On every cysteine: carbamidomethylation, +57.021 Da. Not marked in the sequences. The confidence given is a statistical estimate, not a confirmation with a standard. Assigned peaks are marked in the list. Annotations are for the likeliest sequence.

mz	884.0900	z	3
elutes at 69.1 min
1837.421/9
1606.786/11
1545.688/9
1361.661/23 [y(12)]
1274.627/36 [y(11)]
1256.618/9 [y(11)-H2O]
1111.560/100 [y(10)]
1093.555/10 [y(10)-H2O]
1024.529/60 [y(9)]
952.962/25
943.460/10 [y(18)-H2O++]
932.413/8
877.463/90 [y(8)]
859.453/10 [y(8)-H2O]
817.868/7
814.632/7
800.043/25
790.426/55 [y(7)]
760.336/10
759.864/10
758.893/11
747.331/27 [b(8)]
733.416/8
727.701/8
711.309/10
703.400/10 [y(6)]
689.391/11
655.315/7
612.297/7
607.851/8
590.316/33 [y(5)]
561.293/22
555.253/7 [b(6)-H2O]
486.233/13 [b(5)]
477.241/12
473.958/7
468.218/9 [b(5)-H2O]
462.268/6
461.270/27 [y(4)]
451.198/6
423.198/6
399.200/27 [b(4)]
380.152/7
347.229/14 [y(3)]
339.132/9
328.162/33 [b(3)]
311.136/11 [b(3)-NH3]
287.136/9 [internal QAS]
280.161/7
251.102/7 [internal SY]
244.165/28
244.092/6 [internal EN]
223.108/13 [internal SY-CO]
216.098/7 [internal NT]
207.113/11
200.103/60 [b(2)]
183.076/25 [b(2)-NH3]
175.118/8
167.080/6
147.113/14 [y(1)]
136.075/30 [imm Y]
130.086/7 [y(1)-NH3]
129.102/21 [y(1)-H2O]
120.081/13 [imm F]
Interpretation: AQQASSSSPSLSGTSYSFSSLENTVK
Chance of being right: 99%
PTMs: none
Molecular formula: C111H176N30O45
Calculated monoisotopic mass: 2649.2406 Da
Bonds covered: 16 of 25
Neutral mass: 2649.248 Da
Order taken from the database: A1-Q2, P9-T14, T24-V25

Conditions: Species sampled: Homo sapiens. The spectra were recorded with HCD fragmentation.